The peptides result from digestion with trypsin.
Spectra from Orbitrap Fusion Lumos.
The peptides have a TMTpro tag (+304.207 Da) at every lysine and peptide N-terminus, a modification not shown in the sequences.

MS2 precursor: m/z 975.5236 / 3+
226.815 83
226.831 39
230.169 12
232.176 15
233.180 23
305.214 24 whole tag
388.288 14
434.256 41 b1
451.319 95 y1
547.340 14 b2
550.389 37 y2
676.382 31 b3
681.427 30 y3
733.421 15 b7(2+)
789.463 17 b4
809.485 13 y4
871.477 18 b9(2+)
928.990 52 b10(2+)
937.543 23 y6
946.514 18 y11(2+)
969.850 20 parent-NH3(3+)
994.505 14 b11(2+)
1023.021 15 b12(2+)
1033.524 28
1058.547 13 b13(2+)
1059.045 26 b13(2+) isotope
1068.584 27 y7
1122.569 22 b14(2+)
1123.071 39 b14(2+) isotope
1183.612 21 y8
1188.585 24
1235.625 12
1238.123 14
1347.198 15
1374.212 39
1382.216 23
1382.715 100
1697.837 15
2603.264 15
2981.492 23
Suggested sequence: EIELEDKFEN[+0.9840]MGAQMVK
Confidence: firm
Modifications: deamidation on N10 | Molecular formula: C110[13C]21H213N23[15N]6O40S2 | Bonds covered: 14 of 16 | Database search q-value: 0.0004 | Precursor neutral mass: 2923.549 Da